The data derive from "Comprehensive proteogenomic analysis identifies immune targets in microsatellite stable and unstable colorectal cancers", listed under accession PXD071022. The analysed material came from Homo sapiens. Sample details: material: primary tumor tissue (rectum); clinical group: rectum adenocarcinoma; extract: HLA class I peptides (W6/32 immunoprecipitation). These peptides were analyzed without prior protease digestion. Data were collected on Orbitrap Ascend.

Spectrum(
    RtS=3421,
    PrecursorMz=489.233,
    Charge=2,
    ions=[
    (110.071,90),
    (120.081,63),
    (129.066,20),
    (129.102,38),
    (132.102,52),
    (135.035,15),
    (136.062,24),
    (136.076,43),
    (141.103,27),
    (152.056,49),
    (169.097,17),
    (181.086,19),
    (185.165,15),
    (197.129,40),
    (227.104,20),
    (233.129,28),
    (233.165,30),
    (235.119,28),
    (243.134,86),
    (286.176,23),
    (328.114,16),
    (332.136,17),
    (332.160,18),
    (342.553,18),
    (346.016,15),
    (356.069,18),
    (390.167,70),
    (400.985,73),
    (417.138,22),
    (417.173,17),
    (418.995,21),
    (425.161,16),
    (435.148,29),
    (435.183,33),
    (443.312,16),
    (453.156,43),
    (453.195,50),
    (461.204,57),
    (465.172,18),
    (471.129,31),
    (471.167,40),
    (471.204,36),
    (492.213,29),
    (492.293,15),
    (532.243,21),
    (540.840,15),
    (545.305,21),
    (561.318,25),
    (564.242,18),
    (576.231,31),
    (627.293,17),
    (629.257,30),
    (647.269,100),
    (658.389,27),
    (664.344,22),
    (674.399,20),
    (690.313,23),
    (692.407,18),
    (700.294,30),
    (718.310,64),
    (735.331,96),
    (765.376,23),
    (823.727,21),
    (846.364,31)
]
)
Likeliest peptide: APYEADAQL
Confidence: 0.99
Mods: none | Monoisotopic mass: 976.4502 Da | Matched intensity: 33% | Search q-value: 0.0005 | Observed mass: 976.451 Da | Order not shown by the fragments: A1-P2
Explained peaks: b6 (647.27), y2-NH3 (243.13), int. PYE (390.17), b7 (718.31), b4 (461.20), y1 (132.10), Y immonium (136.08), int. PYEAD (576.23), b8 (846.36), b7-H2O (700.29), b6-H2O (629.26), a2 (141.10), a7 (690.31), b5 (532.24), b3 (332.16), b2 (169.10)